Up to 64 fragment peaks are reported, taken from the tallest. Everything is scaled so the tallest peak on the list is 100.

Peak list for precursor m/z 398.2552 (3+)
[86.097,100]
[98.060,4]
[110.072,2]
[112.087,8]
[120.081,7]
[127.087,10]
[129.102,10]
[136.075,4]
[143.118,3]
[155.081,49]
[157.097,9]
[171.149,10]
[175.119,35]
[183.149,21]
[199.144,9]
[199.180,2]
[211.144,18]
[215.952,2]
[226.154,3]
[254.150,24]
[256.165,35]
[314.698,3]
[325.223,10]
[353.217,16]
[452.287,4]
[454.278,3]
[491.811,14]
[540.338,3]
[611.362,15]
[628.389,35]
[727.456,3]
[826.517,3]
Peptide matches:
1. IPGVVVPISRR, probability 0.50
2. LPGVVVPISRR, probability 0.50
Marked peaks (best match): 86.097 is Imm-L/I, 112.087 is Imm-R-NH3, 127.087 is int. PG-CO, 129.102 is int. GV-CO, 155.081 is int. PG, 157.097 is int. GV, 171.149 is int. VV-CO, 175.119 is y1, 183.149 is a2, 199.144 is int. VV, 211.144 is b2, 254.150 is int. PGV, 256.165 is int. GVV, 314.698 is y5 2+, 353.217 is int. PGVV, 452.287 is int. PGVVV, 454.278 is int. PISR, 491.811 is y9 2+, 540.338 is y10 2+, 611.362 is y5-NH3, 628.389 is y5, 727.456 is y6

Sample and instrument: This one is from Microbacterium sp. Experimental condition: strain: HG3. The protein sample was treated with trypsin for digestion. Recorded on Q Exactive HF.